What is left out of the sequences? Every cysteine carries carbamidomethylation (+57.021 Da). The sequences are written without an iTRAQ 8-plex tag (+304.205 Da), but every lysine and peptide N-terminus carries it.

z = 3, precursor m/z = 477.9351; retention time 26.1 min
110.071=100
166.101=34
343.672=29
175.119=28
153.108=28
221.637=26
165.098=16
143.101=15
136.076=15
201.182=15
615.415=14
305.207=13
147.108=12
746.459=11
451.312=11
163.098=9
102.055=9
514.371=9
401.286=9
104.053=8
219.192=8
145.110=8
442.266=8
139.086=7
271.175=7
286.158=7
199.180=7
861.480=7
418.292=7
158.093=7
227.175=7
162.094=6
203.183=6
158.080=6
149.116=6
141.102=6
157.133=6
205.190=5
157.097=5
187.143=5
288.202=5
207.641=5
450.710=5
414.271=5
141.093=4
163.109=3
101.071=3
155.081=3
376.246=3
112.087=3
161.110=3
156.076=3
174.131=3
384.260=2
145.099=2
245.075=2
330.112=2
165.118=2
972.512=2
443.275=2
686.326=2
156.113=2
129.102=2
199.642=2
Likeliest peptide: HEDMTLLIR, confident, 99%
Modifications: only the fixed ones
Error: -1.7 ppm
Backbone bonds with an ion: 8 of 8
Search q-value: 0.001
Taxon: Ctenopharyngodon idella
Residues the ladder does not order: none
Peak identities:
102.055 → immonium E
104.053 → immonium M
110.071 → immonium H
112.087 → immonium R-NH3
158.093 → y1-NH3
175.119 → y1
199.180 → internal LL-CO
221.637 → b1²⁺
227.175 → internal LL
245.075 → internal ED
271.175 → y2-NH3
286.158 → b2²⁺
288.202 → y2
343.672 → b3²⁺
384.260 → y3-NH3
401.286 → y3
414.271 → a1
442.266 → b1
450.710 → b5-H2O²⁺
514.371 → y4
615.415 → y5
686.326 → b3
746.459 → y6
861.480 → y7
972.512 → y8-H2O

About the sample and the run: Enzyme used for proteolysis: trypsin. Analysis was carried out on Q Exactive.